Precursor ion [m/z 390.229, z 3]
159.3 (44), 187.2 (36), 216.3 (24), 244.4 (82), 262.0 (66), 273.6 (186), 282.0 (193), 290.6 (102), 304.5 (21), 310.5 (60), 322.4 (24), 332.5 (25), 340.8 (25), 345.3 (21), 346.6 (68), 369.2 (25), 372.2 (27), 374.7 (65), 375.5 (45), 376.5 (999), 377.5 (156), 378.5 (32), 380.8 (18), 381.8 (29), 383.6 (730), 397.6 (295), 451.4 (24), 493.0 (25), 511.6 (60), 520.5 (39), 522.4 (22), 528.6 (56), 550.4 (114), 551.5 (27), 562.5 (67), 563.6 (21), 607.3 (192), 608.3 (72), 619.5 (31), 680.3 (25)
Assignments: {"y1 +K(tmt)": 376.5, "y2 +W": 562.5, "y2 2+": 282.0, "y3 +G": 619.5, "y6 2+ +HEV": 493.0, "y7 2+ +A": 528.6, "b3 +LAH": 322.4, "b4 +E": 451.4, "b5 +V": 550.4, "b6 +G": 607.3, "b7 2+ +W": 397.6, "immonium W": 159.3, "y1 13C": 377.5, "b5 13C": 551.5, "y2 13C": 563.6, "b6 13C": 608.3}
Suggested sequence: LAHEVGWK(tmt)
Confidence: 95%
Next best: none
Molecular formula: C52[13C]4H86N13[15N]O13
Theoretical neutral mass: 1167.6603 Da
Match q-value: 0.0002
Observed mass: 1167.665 Da

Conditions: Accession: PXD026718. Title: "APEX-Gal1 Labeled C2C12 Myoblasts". The sample is from Mus musculus. Experimental condition: strain: C2C12; material: myoblast cells; treatment: APEX-galectin-1 proximity labeling; extract: streptavidin enrichment of biotinylated proteins. Cleaved with trypsin. Instrument: Orbitrap Fusion; fragmentation: CID. Expect fragment mass errors of up to 0.5 m/z.